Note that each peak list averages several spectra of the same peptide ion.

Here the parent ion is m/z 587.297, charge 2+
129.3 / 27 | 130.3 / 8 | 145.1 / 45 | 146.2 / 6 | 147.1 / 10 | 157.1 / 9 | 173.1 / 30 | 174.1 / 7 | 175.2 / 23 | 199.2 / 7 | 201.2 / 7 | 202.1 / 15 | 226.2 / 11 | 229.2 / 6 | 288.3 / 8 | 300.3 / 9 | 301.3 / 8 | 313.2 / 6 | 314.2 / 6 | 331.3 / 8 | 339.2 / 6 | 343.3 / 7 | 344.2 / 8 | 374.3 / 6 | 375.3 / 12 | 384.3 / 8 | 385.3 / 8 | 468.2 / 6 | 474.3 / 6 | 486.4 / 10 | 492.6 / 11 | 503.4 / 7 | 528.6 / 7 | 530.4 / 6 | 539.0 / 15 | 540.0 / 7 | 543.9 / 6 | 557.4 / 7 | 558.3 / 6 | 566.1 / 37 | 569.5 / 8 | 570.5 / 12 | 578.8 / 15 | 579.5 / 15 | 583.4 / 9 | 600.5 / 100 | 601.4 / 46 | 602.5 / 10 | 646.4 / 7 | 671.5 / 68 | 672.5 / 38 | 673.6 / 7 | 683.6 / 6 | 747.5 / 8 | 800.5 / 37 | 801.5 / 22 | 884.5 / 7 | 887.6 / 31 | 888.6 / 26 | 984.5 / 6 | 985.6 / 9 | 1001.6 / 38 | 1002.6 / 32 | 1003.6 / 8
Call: TANSEAPQSLR (almost certain, 99%)
Mods: none; Chemical formula: C47H80N16O19; Calculated mass: 1172.5786 Da; Cleavages seen: 9 of 10; Stretches of unproven order: T1-A2
Explained peaks: a2 (145.1) | y1-H2O (157.1) | b2 (173.1) | y1 (175.2) | y2 (288.3) | b4 (374.3) | y3 (375.3) | y4-NH3 (486.4) | y4 (503.4) | b6-NH3 (557.4) | y5-NH3 (583.4) | y5 (600.5) | y5 iso1 (601.4) | y6 (671.5) | y6 iso1 (672.5) | y7 (800.5) | y7 iso1 (801.5) | y8 (887.6) | y9-NH3 (984.5) | y9 (1001.6)

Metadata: Source species: Zea mays. For these spectra the fragmentation method was HCD. Fragment m/z values are accurate only to about 0.5.